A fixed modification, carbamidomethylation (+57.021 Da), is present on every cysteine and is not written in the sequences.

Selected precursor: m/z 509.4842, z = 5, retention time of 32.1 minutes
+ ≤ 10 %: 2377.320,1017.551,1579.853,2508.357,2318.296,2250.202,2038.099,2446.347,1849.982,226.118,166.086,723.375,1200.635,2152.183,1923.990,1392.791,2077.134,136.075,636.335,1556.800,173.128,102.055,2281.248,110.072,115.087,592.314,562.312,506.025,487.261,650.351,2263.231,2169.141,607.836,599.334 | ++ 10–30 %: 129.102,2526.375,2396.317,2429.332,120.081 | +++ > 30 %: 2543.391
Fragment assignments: 102.055 [imm. E] | 120.081 [imm. F] | 166.086 [y(1)] | 226.118 [b(2)] | 636.335 [y(5)] | 650.351 [y(16)³⁺] | 723.375 [y(6)] | 1579.853 [b(13)] | 1849.982 [y(15)] | 2077.134 [y(17)] | 2250.202 [b(19)] | 2318.296 [y(19)] | 2429.332 [y(20)-NH3] | 2446.347 [y(20)] | 2543.391 [precursor]
Proposed peptide: PQIQKVKSQEREQIKSLNDKF [0.99]
Molecular formula: C111H187N33O35 | Monoisotopic mass: 2542.3867 Da | Error: -0.8 ppm | Order not shown by the fragments: I3-Q4, K7-Q13, I14-K15, L17-D19

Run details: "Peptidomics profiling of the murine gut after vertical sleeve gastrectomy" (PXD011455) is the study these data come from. The sample analysed here came from Mus musculus. Sample details: extract: 80% acetonitrile supernatant, HLB solid phase extraction, reduced and alkylated peptides. The workflow contained no protease digestion step. Instrument of acquisition: Q Exactive.